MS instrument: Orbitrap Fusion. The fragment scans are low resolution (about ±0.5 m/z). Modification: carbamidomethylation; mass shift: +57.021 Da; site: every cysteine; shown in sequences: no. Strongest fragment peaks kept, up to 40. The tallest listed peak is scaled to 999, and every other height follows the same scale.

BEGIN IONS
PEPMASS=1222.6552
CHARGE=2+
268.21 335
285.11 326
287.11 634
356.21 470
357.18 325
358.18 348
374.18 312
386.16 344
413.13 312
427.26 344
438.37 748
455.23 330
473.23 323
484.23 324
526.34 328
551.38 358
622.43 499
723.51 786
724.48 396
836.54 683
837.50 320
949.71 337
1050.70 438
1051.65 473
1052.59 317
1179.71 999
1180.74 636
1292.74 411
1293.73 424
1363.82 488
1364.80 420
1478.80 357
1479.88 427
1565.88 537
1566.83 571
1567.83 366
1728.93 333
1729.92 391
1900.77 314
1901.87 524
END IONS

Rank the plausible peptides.
AVSGASAGDYSDAIETLLTAIAVIK[+8.0142] (secure)

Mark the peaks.
y2+	268.21
a4+	287.11
a5+	358.18
b5+	386.16
y4+	438.37
b6-H2O+	455.23
b6+	473.23
y5+	551.38
y6+	622.43
y7+	723.51
y7+ isotope	724.48
y8+	836.54
y8+ isotope	837.50
y9+	949.71
y10+	1050.70
y11+	1179.71
y11+ isotope	1180.74
y12+	1292.74
y13+	1363.82
y13+ isotope	1364.80
y14+	1478.80
y15+	1565.88
y15+ isotope	1566.83
y16+	1728.93
y16+ isotope	1729.92

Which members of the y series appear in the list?
y2, y4, y5, y6, y7, y8, y9, y10, y11, y12, y13, y14, y15 and y16.

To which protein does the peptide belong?
Cleavage and polyadenylation specificity factor subunit 7 (CPSF7, Q8N684), residues 355 to 379.

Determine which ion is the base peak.
The peak at m/z 1179.71 is the ion y11+, which here means the last 11 residues (ETLLTAIAVIK), charge 1+.